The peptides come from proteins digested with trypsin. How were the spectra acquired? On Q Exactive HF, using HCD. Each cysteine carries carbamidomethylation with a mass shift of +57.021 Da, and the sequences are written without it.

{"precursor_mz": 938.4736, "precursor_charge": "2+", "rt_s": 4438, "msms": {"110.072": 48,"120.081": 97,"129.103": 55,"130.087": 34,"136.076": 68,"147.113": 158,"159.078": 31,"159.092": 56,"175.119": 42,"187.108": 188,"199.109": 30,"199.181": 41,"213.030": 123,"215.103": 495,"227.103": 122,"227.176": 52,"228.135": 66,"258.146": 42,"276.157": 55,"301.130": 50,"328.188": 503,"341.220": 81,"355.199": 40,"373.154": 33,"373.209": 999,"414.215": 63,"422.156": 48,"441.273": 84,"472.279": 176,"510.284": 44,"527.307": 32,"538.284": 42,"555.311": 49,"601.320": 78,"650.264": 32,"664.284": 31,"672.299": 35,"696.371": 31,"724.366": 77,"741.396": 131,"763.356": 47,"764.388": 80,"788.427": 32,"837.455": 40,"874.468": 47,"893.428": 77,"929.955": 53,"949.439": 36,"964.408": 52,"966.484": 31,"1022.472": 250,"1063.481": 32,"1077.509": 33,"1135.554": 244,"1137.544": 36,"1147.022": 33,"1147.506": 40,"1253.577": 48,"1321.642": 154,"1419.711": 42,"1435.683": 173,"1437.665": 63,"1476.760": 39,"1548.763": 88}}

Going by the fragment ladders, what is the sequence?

Precursor at m/z 938.4736 and 2+, hence neutral mass 1874.933 Da.

y ladder, read from the C-terminal end, beginning with water plus a proton (19.018):
y1 147.113: +128.095 = K
y2 276.157: +129.044 = E
y3 373.209: +97.052 = P
y4 472.279: +99.070 = V
y5 601.320: +129.041 = E
y6 764.388: +163.068 = Y
y7 893.428: +129.040 = E
y8 1022.472: +129.044 = E
y9 1135.554: +113.082 = L/I
y10 1321.642: +186.088 = W
y11 1435.683: +114.041 = N
y12 1548.763: +113.080 = L/I
Step from the last y ion to MH+: 327.18 = residues not identified by this step

Series: b; read from: N-terminus; start: a proton (1.007):
b2 215.103: +214.096 = a gap, perhaps D + V
b3 328.188: +113.085 = L/I
b4 441.273: +113.085 = L/I
b5 555.311: +114.038 = N
b6 741.396: +186.085 = W

That gives (214.096 Da)LLNWLEEYEVPEK; these steps do not settle the rest. I and L are not distinguished.

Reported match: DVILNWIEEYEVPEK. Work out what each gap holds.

- DV: calculated 214.095, observed 214.096
Peptide mass: 1874.930 Da (calculated).

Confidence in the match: very high, 99%
Peak identities:
- 129.103: y1-H2O
- 130.087: y1-NH3
- 136.076: Imm-Y
- 147.113: y1
- 159.092: Imm-W
- 187.108: a2
- 199.109: internal PE-CO
- 199.181: internal IL-CO
- 215.103: b2
- 227.103: internal PE
- 227.176: internal IL
- 228.135: internal LN
- 258.146: y2-H2O
- 276.157: y2
- 301.130: internal NW
- 328.188: b3
- 341.220: internal ILN
- 355.199: y3-H2O
- 373.209: y3
- 414.215: internal LNW
- 422.156: internal EEY
- 441.273: b4
- 472.279: y4
- 538.284: b5-NH3
- 555.311: b5
- 601.320: y5
- 724.366: b6-NH3
- 741.396: b6
- 764.388: y6
- 837.455: b7-NH3
- 893.428: y7
- 929.955: prec-NH3++
- 1022.472: y8
- 1135.554: y9
- 1321.642: y10
- 1435.683: y11
- 1548.763: y12